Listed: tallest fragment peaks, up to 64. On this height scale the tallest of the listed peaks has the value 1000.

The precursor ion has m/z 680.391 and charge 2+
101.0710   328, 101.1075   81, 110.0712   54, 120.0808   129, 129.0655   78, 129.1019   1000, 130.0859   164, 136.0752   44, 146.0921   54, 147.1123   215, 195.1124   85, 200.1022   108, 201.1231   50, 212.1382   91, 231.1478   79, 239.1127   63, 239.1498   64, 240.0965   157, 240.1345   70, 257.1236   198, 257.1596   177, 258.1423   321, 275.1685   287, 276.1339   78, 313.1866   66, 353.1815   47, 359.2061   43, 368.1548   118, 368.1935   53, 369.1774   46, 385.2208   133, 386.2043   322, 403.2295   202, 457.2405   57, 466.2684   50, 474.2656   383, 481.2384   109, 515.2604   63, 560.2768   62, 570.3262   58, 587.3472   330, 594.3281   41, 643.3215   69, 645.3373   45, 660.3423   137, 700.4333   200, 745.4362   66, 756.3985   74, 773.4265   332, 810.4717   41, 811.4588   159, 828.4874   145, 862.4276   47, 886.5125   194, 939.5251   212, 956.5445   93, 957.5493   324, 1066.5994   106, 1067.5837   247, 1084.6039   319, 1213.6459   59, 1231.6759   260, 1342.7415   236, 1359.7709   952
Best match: KFQQQILAQQK
P(correct): 0.99
Modified residues: none | Calculated monoisotopic mass: 1358.7670 Da | Backbone bonds with an ion: 10 of 10 | Organism: Homo sapiens | Precursor neutral mass: 1358.767 Da | Order not fixed by the main ion series: none
Explained peaks: imm. Q = 101.0710 | a1 = 101.1075 | imm. F = 120.0808 | y1-H2O = 129.1019 | y1-NH3 = 130.0859 | y1 = 147.1123 | AQ internal = 200.1022 | QQ internal = 257.1236 | y2-H2O = 257.1596 | y2-NH3 = 258.1423 | y2 = 275.1685 | FQ internal = 276.1339 | LAQ internal = 313.1866 | y3-NH3 = 386.2043 | y3 = 403.2295 | y4-NH3 = 457.2405 | y4 = 474.2656 | b4-NH3 = 515.2604 | y5-NH3 = 570.3262 | y5 = 587.3472 | b5-NH3 = 643.3215 | b5 = 660.3423 | y6 = 700.4333 | a6 = 745.4362 | b6-NH3 = 756.3985 | b6 = 773.4265 | y7-NH3 = 811.4588 | y7 = 828.4874 | b7 = 886.5125 | b8-H2O = 939.5251 | y8 = 956.5445 | b8 = 957.5493 | b9-H2O = 1067.5837 | y9 = 1084.6039 | b10 = 1213.6459 | y10 = 1231.6759 | p = 1359.7709

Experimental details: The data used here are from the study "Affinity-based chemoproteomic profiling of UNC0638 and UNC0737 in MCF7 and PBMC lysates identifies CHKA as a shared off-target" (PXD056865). Taxonomy: Homo sapiens. Affinity-based chemoproteomics was used to find protein targets of the G9a/GLP inhibitor UNC0638 and its inactive control UNC0737. A biotinylated UNC0638 analogue on streptavidin beads enriched binders from MCF7 or PBMC lysates pre-incubated with DMSO, UNC0638 or UNC0737 as competitors. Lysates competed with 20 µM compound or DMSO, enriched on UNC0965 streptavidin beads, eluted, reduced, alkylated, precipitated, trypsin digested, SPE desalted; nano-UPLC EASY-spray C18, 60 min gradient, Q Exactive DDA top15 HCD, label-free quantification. Sample conditions: strain: peripheral blood mononuclear cells; material: whole cell lysate; extract: affinity pull-down on immobilised UNC0965 (biotinylated UNC0638). Proteins were subjected to digestion with trypsin. Source instrument: Q Exactive. Fragment m/z values are singly charged equivalents where a charge could be assigned, and as recorded otherwise.